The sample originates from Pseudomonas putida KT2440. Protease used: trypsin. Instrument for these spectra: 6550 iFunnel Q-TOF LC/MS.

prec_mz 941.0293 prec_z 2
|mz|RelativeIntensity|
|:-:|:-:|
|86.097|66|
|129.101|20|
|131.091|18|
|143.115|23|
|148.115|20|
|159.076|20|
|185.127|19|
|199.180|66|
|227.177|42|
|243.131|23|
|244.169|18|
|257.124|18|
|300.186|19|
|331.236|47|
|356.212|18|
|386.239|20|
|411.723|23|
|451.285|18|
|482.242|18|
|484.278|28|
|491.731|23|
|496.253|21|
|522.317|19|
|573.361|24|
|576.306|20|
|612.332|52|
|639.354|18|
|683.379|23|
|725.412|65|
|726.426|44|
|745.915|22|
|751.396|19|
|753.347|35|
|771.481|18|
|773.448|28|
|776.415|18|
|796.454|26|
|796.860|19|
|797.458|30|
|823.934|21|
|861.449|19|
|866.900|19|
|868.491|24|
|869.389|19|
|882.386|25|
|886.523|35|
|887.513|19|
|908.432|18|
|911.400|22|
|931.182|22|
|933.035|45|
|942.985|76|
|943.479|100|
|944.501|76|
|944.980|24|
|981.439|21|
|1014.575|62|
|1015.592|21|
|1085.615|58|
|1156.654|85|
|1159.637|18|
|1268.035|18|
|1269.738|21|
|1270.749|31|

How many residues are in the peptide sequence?
17 residues in total.

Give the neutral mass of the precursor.
Neutral mass = 2 × (m/z − 1.00728) = 1880.044 Da.

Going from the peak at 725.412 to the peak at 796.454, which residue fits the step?
The step is 71.042; alanine (A) has residue mass 71.037 and matches it.

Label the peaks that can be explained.
- y3+ +ALK, 331.236
- y5+ +LE, 573.361
- y7+ +AE, 773.448
- y8+ +L, 886.523
- y9+ +Q, 1014.575
- y10+ +A, 1085.615
- y11+ +A, 1156.654
- y12+ +L, 1269.738
- b2+ +LL, 227.177
- b3+ +E, 356.212
- b4+ +Q, 484.278
- b5+ +Q, 612.332
- b6+ +L, 725.412
- b7+ +A, 796.454
- y1-H2O+, 129.101
- a2+, 199.180
- immonium L/I, 86.097
- y12+ isotope, 1270.749

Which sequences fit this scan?
LLEQQLAAQLAELEALK (0.99)